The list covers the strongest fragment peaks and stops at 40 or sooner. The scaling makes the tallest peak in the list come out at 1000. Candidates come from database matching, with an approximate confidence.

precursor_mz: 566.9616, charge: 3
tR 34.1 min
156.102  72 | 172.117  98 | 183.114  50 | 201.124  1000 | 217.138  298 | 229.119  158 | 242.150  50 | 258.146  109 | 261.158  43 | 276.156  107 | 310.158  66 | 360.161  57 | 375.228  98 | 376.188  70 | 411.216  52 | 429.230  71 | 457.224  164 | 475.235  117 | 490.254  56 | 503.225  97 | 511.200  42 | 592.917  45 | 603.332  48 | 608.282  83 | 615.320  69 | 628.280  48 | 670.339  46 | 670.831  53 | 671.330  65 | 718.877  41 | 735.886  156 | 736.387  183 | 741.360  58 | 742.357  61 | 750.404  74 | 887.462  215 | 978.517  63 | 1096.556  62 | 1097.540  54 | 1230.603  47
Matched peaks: {"276.156": "y2 +EK", "375.228": "y3 +V", "490.254": "y4 +D", "603.332": "y5 +L", "750.404": "y6 +F", "978.517": "y8 +DI", "615.320": "y10^2 +NH", "735.886": "y12^2 +LQ", "229.119": "b2 +DI", "475.235": "b8^2", "1096.556": "b9 +F", "258.146": "y2-18", "670.339": "y11-18^2", "670.831": "y11-17^2", "201.124": "a2", "242.150": "int(LQ)", "261.158": "int(IF)", "376.188": "int(DIF)", "671.330": "y11-17^2 isotope", "736.387": "y12^2 isotope"}
Candidate: DILQNHDIFLDVEK
Probability: 99%
Neutral mass: 1697.863 Da; Order taken from the database: D1-I2, L3-Q4, N5-H6, D7-I8, E13-K14

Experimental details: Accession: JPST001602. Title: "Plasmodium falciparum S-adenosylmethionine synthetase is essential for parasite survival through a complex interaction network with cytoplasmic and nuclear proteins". Sample details: organism: Plasmodium falciparum; strain: NF54; extract: streptavidin pull-down of biotinylated proteins; method: nanoLC-MS/MS Orbitrap Exploris 480 DDA positive mode. Proteins were digested with trypsin. For these spectra the fragmentation method was HCD.